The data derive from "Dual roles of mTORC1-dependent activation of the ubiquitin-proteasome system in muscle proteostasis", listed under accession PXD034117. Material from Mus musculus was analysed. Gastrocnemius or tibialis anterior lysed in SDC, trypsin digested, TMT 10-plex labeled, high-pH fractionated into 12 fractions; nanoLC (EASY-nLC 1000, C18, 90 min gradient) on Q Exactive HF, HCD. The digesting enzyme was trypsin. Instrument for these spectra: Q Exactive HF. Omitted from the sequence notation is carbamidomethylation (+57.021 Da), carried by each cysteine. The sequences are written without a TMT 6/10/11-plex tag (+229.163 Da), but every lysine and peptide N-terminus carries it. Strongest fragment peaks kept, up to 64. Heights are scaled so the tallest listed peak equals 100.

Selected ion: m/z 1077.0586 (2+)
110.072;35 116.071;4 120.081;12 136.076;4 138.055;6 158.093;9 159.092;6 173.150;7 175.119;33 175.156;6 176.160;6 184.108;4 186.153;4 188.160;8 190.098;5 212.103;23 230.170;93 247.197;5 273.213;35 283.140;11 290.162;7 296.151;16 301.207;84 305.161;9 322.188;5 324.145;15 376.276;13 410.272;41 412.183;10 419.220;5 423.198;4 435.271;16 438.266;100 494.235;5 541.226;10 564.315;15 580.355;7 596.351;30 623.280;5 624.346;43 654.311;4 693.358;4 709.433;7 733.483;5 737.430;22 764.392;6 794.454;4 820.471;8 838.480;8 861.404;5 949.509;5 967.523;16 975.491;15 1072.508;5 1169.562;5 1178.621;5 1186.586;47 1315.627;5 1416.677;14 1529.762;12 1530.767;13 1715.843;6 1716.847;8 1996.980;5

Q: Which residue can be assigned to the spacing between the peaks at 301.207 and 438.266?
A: Spacing 137.059 -> histidine (H), residue mass 137.059.

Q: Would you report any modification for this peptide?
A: No modification to report.

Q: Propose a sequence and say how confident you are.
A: AHWLTEPNPNAEELFR (firm)

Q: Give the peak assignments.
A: H immonium (110.072), F immonium (120.081), y1-NH3 (158.093), W immonium (159.092), y1 (175.119), int. PN-CO (184.108), int. PN (212.103), intact tag (230.170), a1 (273.213), int. PNA (283.140), int. HW-CO (296.151), b1 (301.207), y2-NH3 (305.161), y2 (322.188), int. HW (324.145), a2 (410.272), int. PNAE (412.183), int. PNPN (423.198), y3 (435.271), b2 (438.266), int. PNPNA (494.235), int. PNAEE (541.226), y4 (564.315), a3 (596.351), int. PNPNAE (623.280), b3 (624.346), int. PNAEEL (654.311), y5 (693.358), a4 (709.433), b4 (737.430), y6 (764.392), b5-H2O (820.471), b5 (838.480), y7-NH3 (861.404), b6-H2O (949.509), b6 (967.523), y8 (975.491), y9-NH3 (1072.508), y10-NH3 (1169.562), b8 (1178.621), y10 (1186.586), y11 (1315.627), y12 (1416.677), y13 (1529.762), y13 M+1 (1530.767), y14 (1715.843), y14 M+1 (1716.847)

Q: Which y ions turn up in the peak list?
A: y1, y2, y3, y4, y5, y6, y8, y10, y11, y12, y13 and y14.

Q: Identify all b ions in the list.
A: b1, b2, b3, b4, b5, b6 and b8.